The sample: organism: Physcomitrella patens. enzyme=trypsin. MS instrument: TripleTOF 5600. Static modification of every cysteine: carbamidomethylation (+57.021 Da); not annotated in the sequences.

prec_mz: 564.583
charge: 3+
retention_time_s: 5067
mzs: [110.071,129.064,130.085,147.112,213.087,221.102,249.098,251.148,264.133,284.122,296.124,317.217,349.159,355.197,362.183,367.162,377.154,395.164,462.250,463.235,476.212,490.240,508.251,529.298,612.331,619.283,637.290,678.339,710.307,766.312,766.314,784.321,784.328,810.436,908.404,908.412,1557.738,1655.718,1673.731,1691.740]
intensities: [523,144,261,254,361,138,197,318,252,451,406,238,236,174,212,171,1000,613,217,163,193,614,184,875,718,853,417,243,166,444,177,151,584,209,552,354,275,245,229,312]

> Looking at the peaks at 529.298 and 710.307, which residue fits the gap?
Observed 181.009, residue mass 181.014, matched to threonine (T) with phosphorylation.

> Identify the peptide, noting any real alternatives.
EQHLEM[Oxidation]PTT[Phospho]PDAVK
How sure: 0.98

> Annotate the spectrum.
y1: 147.112
y3: 317.217
y5: 529.298
y6: 710.307
y8: 908.412
b3: 395.164
b4: 508.251
b5: 637.290
b6: 784.328
y1-NH3: 130.085
y6-H3PO4: 612.331
y8-H3PO4: 810.436
b3-H2O: 377.154
b4-H2O: 490.240
b5-H2O: 619.283
b6-H2O: 766.314
precursor: 1691.740
internal-PD: 213.087
internal-HL: 251.148
internal-PDA: 284.122
imm H: 110.071

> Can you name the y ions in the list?
y1, y3, y5, y6 and y8.